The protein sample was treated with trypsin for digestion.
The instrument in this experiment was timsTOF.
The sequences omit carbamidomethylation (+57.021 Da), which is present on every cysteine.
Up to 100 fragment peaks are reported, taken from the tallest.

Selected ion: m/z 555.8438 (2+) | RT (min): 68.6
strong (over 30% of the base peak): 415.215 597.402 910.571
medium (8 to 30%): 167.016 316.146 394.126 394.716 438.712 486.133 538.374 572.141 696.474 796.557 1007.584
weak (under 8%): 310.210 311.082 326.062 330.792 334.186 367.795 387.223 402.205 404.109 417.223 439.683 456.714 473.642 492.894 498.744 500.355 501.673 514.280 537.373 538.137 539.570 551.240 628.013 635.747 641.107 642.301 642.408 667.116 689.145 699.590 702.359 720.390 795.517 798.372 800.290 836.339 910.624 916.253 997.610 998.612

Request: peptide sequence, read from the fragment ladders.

Neutral precursor mass: 1109.673 Da, from m/z 555.8438 at charge 2+.

y ladder, starting at 19.018 for water plus a proton, read from the C-terminus:
y(n) 500.355: +481.337 = a gap, not read here
y(n) 597.402: +97.047 = P
y(n) 696.474: +99.072 = V
y(n) 910.571: +214.097 = a gap that may be D + V (this step gives no order)
y(n) 997.610: +87.039 = S
The whole peptide (MH+) lies 113.07 above the last y ion, matching L/I

b ions, from the N-terminus, starting at a proton (1.007):
b(n) 316.146: +315.139 = a gap that may be E + W (this step gives no order)
b(n) 415.215: +99.069 = V
b(n) 514.280: +99.065 = V

b 316.146 plus y 910.571 differs from the neutral mass plus two protons by 115.03 = D

Result: LSDVVP<gap 481.337>, incomplete where a mass is shown. L = Leu or Ile.

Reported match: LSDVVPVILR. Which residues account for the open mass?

481.337: VILR, 481.338 by calculation
The whole peptide comes to 1109.681 Da, against 1109.673 measured.

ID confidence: 0.99
Labelled peaks: 310.210 [int PVI] | 316.146 [b3+] | 387.223 [a4+] | 415.215 [b4+] | 500.355 [y4+] | 514.280 [b5+] | 597.402 [y5+] | 696.474 [y6+] | 910.571 [y8+] | 997.610 [y9+] | 998.612 [y9+ isotope]